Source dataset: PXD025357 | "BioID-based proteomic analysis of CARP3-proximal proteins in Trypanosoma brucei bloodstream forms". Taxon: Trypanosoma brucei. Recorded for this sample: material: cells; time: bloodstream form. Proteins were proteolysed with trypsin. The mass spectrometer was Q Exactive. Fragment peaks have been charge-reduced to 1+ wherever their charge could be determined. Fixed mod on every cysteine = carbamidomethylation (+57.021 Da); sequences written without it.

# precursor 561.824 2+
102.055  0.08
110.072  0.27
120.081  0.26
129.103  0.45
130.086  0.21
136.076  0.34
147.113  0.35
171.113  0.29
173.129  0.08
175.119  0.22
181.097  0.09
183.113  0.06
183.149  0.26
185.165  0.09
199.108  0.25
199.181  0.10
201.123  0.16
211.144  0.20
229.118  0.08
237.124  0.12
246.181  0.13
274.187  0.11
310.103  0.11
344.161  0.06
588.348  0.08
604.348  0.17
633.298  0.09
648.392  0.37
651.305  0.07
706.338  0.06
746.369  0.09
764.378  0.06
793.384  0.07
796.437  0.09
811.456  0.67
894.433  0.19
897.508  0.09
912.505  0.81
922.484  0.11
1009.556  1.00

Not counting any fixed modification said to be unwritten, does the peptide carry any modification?
Nope.

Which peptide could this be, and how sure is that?
#1 LPTYSTTLVK: 0.99

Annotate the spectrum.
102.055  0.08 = n/a
110.072  0.27 = n/a
120.081  0.26 = n/a
129.103  0.45 = y1-H2O+
130.086  0.21 = y1-NH3+
136.076  0.34 = imm. Y
147.113  0.35 = y1+
171.113  0.29 = internal PT-CO
173.129  0.08 = n/a
175.119  0.22 = n/a
181.097  0.09 = internal PT-H2O
183.113  0.06 = n/a
183.149  0.26 = a2+
185.165  0.09 = n/a
199.108  0.25 = internal PT
199.181  0.10 = n/a
201.123  0.16 = n/a
211.144  0.20 = b2+
229.118  0.08 = n/a
237.124  0.12 = n/a
246.181  0.13 = y2+
274.187  0.11 = n/a
310.103  0.11 = n/a
344.161  0.06 = n/a
588.348  0.08 = n/a
604.348  0.17 = n/a
633.298  0.09 = n/a
648.392  0.37 = y6+
651.305  0.07 = n/a
706.338  0.06 = n/a
746.369  0.09 = b7-H2O+
764.378  0.06 = b7+
793.384  0.07 = n/a
796.437  0.09 = n/a
811.456  0.67 = y7+
894.433  0.19 = n/a
897.508  0.09 = n/a
912.505  0.81 = y8+
922.484  0.11 = n/a
1009.556  1.00 = y9+

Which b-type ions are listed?
b2 and b7.

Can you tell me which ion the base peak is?
What appears at m/z 1009.556 is y9+, namely the last 9 residues (PTYSTTLVK), charge 1+.